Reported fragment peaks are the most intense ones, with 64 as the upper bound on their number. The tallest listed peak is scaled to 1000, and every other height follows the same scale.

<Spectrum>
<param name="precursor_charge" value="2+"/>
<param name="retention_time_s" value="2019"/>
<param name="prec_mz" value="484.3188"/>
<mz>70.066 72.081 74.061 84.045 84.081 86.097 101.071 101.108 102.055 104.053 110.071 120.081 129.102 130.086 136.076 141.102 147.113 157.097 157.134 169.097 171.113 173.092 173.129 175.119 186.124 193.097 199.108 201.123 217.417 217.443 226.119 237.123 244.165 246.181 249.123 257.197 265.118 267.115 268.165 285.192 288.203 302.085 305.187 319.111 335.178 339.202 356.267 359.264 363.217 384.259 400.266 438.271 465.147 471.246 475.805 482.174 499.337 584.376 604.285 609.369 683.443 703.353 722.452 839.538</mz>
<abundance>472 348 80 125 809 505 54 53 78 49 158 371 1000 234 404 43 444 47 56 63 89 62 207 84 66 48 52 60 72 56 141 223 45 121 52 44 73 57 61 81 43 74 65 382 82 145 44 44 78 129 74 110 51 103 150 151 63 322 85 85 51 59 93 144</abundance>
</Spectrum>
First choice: KGVVPQLVK (99%)
Modifications: none
Theoretical neutral mass: 966.6226 Da
Precursor error: +0.5 ppm
Share of listed intensity explained: 61%
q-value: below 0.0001
From protein: Importin subunit alpha-1 (Kpna2, P52293)
Position in protein: 292-300
Species: Mus musculus
Order not fixed by the main ion series: none
What each peak is: imm. P (70.066), imm. V (72.081), imm. Q-17 (84.045), imm. K-17 (84.081), imm. L/I (86.097), imm. Q (101.071), a1 (101.108), y1-18 (129.102), y1-17 (130.086), y1 (147.113), b2-17 (169.097), b2 (186.124), y4^2 (244.165), y2 (246.181), a3 (257.197), b3-17 (268.165), b3 (285.192), b6^2 (305.187), internal-PQL (339.202), a4 (356.267), y3 (359.264), b4 (384.259), internal-VPQL (438.271), precursor-17^2 (475.805), y5 (584.376), b6 (609.369), y6 (683.443), b7 (722.452), y8 (839.538)

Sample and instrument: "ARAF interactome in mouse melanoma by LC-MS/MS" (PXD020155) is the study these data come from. The sample was taken from Mus musculus. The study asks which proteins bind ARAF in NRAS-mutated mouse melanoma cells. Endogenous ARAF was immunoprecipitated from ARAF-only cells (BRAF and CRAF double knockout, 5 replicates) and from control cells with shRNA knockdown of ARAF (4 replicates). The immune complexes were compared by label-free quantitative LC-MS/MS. Recorded for this sample: strain: NRAS-mutated mouse melanoma cells; material: cultured melanoma cells; medium: HAM F-12 with 10% fetal bovine serum; extract: anti-ARAF immunoprecipitation, on-bead tryptic digest. Enzymatic digestion was performed using trypsin. MS2 spectra: HCD, acquired on Q Exactive HF-X.